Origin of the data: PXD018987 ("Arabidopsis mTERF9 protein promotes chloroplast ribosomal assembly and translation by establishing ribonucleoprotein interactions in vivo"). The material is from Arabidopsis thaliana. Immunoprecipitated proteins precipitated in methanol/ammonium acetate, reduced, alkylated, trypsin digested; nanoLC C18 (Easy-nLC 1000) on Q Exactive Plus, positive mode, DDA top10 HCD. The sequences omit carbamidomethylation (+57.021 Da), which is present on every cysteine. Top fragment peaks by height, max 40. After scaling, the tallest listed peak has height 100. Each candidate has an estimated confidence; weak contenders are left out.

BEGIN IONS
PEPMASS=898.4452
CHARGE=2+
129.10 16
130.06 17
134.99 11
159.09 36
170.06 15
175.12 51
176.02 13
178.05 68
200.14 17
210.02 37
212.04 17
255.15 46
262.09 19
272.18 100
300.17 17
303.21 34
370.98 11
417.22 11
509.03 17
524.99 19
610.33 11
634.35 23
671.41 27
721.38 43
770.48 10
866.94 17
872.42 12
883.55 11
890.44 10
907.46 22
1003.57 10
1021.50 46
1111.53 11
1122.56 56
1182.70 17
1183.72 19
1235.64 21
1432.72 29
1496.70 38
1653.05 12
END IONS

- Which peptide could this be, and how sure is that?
  WLGGM[Oxidation]LTNWSTTEKR, high, 99%

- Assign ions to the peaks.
  159.09: immonium W, 175.12: y1, 262.09: int(GGM[Oxidation]), 272.18: a2, 300.17: b2, 303.21: y2, 610.33: b6-CH4SO, 634.35: y5, 721.38: y6, 890.44: y7-NH3, 907.46: y7, 1021.50: y8, 1122.56: y9, 1235.64: y10, 1432.72: y13-CH4SO, 1496.70: y13